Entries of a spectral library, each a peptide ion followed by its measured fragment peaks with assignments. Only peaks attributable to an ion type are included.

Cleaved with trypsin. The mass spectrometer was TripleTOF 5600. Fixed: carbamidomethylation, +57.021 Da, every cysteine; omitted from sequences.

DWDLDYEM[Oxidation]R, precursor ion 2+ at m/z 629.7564
136.077=5 <Imm-Y>
159.093=6 <Imm-W>
175.120=5 <y1>
201.124=3 <internal DL-28>
229.118=4 <internal DL>
258.157=17 <y2-64>
274.118=73 <a2>
284.102=24 <b2-18>
293.116=3 <internal YE>
302.113=42 <b2>
322.156=6 <y2>
344.146=5 <internal DLD>
387.199=7 <y3-64>
399.130=5 <b3-18>
417.142=46 <b3>
451.200=10 <y3>
530.222=9 <b4>
550.261=39 <y4-64>
572.252=2 <y8^2>
614.255=31 <y4>
620.748=6 <precursor-18^2>
645.241=4 <b5>
665.291=33 <y5-64>
711.277=3 <y5-18>
729.287=57 <y5>
778.369=30 <y6-64>
808.309=3 <b6>
842.370=46 <y6>
893.400=63 <y7-64>
939.390=5 <y7-18>
957.398=100 <y7>
Probability correct: 99%

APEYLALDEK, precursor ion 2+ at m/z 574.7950
136.076=24 <Imm-Y>
147.113=14 <y1>
258.147=35 <y2-18>
276.159=24 <y2>
298.145=21 <b3>
391.179=14 <y3>
504.267=24 <y4>
539.278=38 <y9^2>
688.387=62 <y6>
851.440=56 <y7>
873.435=11 <b8>
962.469=10 <y8-18>
980.499=56 <y8>
1077.534=10 <y9>
1148.583=100 <precursor>
Probability correct: 99%

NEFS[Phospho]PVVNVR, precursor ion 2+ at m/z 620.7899
158.095=10 <y1-17>
216.099=20 <a2>
244.091=27 <b2>
388.231=23 <y3>
391.156=20 <b3>
450.258=23 <y8-98^2>
460.182=13 <b4-98>
487.303=27 <y4>
571.800=23 <precursor-98^2>
586.362=7 <y5>
611.793=10 <precursor-18^2>
683.420=100 <y6>
752.441=20 <y7-98>
850.427=27 <y7>
899.497=81 <y8-98>
Probability correct: 99%

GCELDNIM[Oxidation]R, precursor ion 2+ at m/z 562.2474
218.059=62 <b2>
322.161=63 <y2>
347.107=37 <b3>
442.184=37 <b4-18>
549.275=62 <y4>
600.307=100 <y5-64>
777.382=62 <y6>
906.433=87 <y7>
Probability correct: 98%